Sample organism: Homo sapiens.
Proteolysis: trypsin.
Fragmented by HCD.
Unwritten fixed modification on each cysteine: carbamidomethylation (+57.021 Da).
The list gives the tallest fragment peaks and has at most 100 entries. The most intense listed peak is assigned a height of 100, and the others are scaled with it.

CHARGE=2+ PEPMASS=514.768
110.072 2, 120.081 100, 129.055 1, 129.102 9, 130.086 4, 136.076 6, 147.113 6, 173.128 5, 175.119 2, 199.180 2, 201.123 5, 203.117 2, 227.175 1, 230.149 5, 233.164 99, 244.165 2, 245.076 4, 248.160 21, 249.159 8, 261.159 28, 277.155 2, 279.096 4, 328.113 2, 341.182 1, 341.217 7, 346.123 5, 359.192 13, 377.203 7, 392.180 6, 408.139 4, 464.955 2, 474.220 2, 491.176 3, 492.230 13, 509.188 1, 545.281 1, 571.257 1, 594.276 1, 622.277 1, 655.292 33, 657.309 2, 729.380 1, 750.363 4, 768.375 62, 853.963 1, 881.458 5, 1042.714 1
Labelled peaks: imm(F) at 120.081 | y1-18 at 129.102 | y1-17 at 130.086 | imm(Y) at 136.076 | y1 at 147.113 | int. LL-28 at 199.180 | int. LL at 227.175 | y2-18 at 230.149 | a2 at 233.164 | int. DQ[+0.9840] at 245.076 | y2 at 248.160 | int. LY-28 at 249.159 | b2 at 261.159 | int. LY at 277.155 | int. YD at 279.096 | int. DQ[+0.9840]T-18 at 328.113 | int. DQ[+0.9840]T at 346.123 | y3-18 at 359.192 | y3 at 377.203 | int. LYD at 392.180 | int. YDQ[+0.9840] at 408.139 | y4-18 at 474.220 | y4 at 492.230 | int. YDQ[+0.9840]T at 509.188 | y5 at 655.292 | y6-18 at 750.363 | y6 at 768.375 | y7 at 881.458
Interpretation: FLLYDQ[+0.9840]TK, very high
Molecular formula: C49H73N9O15
Monoisotopic mass: 1027.5226 Da
Intensity explained: 92%
Species: Homo sapiens
Order taken from the database: none